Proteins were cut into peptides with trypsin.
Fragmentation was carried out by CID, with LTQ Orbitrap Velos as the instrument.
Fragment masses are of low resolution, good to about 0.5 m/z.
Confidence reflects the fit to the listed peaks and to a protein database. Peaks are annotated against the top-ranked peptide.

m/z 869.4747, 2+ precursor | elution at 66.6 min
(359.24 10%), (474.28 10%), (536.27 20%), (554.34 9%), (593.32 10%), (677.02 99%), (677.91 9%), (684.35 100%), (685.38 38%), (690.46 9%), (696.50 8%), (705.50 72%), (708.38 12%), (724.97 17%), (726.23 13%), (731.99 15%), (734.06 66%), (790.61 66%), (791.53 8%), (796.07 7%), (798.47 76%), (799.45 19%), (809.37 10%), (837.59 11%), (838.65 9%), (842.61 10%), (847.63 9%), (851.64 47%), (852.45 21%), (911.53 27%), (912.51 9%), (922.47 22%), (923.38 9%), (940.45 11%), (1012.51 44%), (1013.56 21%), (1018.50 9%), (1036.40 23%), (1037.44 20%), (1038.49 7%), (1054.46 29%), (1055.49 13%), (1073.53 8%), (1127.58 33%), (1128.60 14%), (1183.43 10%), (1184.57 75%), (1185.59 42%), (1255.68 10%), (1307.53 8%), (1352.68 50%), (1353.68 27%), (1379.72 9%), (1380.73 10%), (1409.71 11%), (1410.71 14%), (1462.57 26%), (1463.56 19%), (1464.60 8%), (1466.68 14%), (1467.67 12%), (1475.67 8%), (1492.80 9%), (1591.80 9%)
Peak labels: {"y3": 359.24, "y4": 474.28, "b7-H2O": 536.27, "b7": 554.34, "b8-H2O or y11^2": 593.32, "y13^2": 677.02, "y6": 684.35, "y6 isotope": 685.38, "y14-H2O^2": 696.50, "y14^2": 705.50, "y15-H2O^2": 724.97, "b9": 726.23, "y15^2": 734.06, "y16^2": 790.61, "y7": 798.47, "y7 isotope": 799.45, "b10-H2O": 809.37, "y8": 911.53, "y8 isotope": 912.51, "b11-H2O": 922.47, "b11-H2O isotope": 923.38, "b11": 940.45, "y9": 1012.51, "y9 isotope": 1013.56, "b12-H2O": 1036.40, "b12": 1054.46, "b12 isotope": 1055.49, "y10": 1127.58, "y10 isotope": 1128.60, "y11": 1184.57, "y11 isotope": 1185.59, "y12": 1255.68, "y13": 1352.68, "y13 isotope": 1353.68, "b15": 1379.72, "b15 isotope": 1380.73, "y14": 1409.71, "y15": 1466.68, "y15 isotope": 1467.67, "b16-NH3": 1475.67, "b16": 1492.80, "b17": 1591.80}
Call: GTIGGPAGDTLNPLDIVK (99%)
Formula: C76H128N20O26 | Calculated monoisotopic mass: 1736.9309 Da | Backbone bonds with an ion: 15 of 17 | Observed mass: 1736.935 Da | Order not shown by the fragments: G1-T2, P13-L14